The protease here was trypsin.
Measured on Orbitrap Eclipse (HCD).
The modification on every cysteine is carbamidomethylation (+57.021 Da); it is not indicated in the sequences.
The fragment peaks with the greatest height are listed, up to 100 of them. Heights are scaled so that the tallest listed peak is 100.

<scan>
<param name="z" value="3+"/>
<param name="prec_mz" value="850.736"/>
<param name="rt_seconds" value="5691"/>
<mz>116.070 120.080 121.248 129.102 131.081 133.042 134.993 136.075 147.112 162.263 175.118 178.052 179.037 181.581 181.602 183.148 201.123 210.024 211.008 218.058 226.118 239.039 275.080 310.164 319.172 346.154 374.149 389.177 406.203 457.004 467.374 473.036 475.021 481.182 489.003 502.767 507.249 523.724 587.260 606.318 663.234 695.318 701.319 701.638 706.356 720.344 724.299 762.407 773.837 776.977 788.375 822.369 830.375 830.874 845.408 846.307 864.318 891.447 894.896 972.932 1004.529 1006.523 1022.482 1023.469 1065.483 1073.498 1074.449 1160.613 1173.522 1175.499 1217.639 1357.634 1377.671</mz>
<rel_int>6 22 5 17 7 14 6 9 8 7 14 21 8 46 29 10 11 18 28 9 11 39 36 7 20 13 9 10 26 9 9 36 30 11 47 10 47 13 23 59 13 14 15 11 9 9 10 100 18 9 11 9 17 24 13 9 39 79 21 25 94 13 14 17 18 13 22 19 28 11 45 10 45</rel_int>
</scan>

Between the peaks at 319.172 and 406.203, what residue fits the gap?
Difference 87.031, in line with serine (S) (residue mass 87.032).

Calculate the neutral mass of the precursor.
Evaluating 3 × (m/z − 1.00728) gives 2549.186 Da.

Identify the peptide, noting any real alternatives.
DSCKGDSGGPLVCGGVLEGVVTSGSR
ID confidence: 99%

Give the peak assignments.
m/z 175.118: y1
m/z 319.172: y3
m/z 406.203: y4
m/z 507.249: y5
m/z 606.318: y6
m/z 762.407: y8
m/z 891.447: y9
m/z 1004.529: y10
m/z 502.767: y10 2+
m/z 1160.613: y12
m/z 1217.639: y13
m/z 1377.671: y14
m/z 663.234: b6
m/z 864.318: b9
m/z 481.182: b10 2+
m/z 1074.449: b11
m/z 1173.522: b12
m/z 587.260: b12 2+
m/z 724.299: b15 2+
m/z 773.837: b16 2+
m/z 830.375: b17 2+
m/z 894.896: b18 2+
m/z 972.932: b20 2+
m/z 1022.482: b21 2+
m/z 389.177: y4-NH3
m/z 846.307: b9-H2O
m/z 201.123: internal VT
m/z 218.058: internal CG
m/z 275.080: internal CGG
m/z 346.154: internal CKG
m/z 374.149: internal VCGG
m/z 133.042: immonium C(cam)
m/z 830.874: b17 2+ M+1